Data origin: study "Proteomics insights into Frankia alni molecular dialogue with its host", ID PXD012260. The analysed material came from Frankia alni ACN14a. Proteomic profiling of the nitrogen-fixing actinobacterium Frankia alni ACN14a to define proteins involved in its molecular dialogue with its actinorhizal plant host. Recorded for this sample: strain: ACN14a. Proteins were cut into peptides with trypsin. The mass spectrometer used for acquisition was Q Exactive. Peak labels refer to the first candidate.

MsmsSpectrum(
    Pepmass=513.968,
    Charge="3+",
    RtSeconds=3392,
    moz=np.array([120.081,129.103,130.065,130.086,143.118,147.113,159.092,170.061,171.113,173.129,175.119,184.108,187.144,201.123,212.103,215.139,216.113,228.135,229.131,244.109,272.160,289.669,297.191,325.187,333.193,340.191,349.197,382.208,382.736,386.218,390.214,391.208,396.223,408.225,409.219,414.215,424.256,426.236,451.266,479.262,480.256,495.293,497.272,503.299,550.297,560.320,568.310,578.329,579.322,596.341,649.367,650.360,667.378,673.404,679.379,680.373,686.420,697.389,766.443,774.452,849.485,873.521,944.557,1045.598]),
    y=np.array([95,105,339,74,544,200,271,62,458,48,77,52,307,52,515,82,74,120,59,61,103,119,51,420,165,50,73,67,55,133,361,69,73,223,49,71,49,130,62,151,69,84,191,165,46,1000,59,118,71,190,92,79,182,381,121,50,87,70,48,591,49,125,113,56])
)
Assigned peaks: 147.113 (y1+), 333.193 (y2+), 390.214 (y3+), 503.299 (y4+), 560.320 (y5+), 673.404 (y6+), 774.452 (y7+), 873.521 (y8+), 944.557 (y9+), 1045.598 (y10+), 171.113 (b2+), 382.208 (b4+), 495.293 (b5+), 596.341 (b6+), 667.378 (b7+), 766.443 (b8+), 129.103 (y1-H2O+), 130.086 (y1-NH3+), 578.329 (b6-H2O+), 649.367 (b7-H2O+), 849.485 (b9-H2O+), 143.118 (a2+), 173.129 (VT-CO internal), 184.108 (PN-CO internal), 187.144 (LT-CO internal), 201.123 (VT internal), 212.103 (PN internal), 215.139 (LT internal), 216.113 (GW-CO internal), 228.135 (NL internal), 244.109 (GW internal), 272.160 (TAV internal), 325.187 (PNL internal), 396.223 (APNL internal), 414.215 (GLGW internal), 426.236 (PNLT internal), 497.272 (PNLTA internal), 159.092 (imm W)
Call: VAPNLTAVTIGLGWK [very strong, 99%]
Calculated mass: 1538.8821 Da | Bonds covered: 12 of 14 | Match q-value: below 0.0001 | Species: Frankia alni